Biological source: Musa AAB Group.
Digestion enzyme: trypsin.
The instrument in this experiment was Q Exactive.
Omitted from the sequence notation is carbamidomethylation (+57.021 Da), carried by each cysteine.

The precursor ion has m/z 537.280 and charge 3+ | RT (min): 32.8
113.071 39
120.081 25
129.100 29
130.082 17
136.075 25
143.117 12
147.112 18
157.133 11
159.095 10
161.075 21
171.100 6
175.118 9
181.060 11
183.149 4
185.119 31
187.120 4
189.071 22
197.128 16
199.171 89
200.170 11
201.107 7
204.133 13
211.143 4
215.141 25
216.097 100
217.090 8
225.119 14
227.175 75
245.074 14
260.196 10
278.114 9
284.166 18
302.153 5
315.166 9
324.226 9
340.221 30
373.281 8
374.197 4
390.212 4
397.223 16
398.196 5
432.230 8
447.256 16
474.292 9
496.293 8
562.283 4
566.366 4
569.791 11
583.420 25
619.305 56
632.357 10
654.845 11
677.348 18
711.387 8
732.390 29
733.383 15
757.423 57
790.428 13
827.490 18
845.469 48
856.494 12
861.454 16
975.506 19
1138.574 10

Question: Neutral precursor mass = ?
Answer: Subtract 1.00728 from the m/z and multiply the result by 3: 1608.818 Da.

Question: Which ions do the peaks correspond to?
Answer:
136.075	imm. Y
147.112	y1
161.075	a2
189.071	b2
302.153	b3
569.791	y10 2+
654.845	y12 2+
677.348	y6
711.387	y13 2+
790.428	y7
861.454	y8
975.506	y9
1138.574	y10

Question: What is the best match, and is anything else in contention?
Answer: GMLAVYNALSEEGKK
Confidence: firm
Could also be: n/a

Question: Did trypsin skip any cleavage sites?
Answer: The missed-cleavage count is 1, with no cut after K14.

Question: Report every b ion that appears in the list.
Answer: b2 and b3.